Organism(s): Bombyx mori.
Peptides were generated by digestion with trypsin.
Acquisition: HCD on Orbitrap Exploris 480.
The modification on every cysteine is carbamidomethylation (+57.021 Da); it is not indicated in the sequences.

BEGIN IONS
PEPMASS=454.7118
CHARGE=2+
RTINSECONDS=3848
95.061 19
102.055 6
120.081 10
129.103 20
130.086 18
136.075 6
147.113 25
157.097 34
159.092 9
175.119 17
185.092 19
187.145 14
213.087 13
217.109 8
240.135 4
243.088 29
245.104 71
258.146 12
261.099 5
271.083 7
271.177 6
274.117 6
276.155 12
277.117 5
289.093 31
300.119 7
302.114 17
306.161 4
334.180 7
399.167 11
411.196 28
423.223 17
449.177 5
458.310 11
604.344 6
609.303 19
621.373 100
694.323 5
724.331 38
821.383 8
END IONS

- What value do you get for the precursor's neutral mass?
  The expression (m/z − 1.00728) × 2 evaluates to 907.409 Da.

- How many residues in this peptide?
  7 amino acid residues.

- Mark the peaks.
  y1+ (147.113), y2+ (276.155), y3+ (423.223), y4+ (609.303), y5+ (724.331), y6+ (821.383), y6++ (411.196), b2+ (185.092), b3+ (300.119), y1-H2O+ (129.103), y1-NH3+ (130.086), y2-H2O+ (258.146), a2+ (157.097), PDW internal (399.167), imm E (102.055), imm F (120.081), imm W (159.092)

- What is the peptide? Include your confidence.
    SPDWFEK, probability 99%

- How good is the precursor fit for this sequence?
  The calculated m/z is 454.7111, so the error is +1.6 ppm.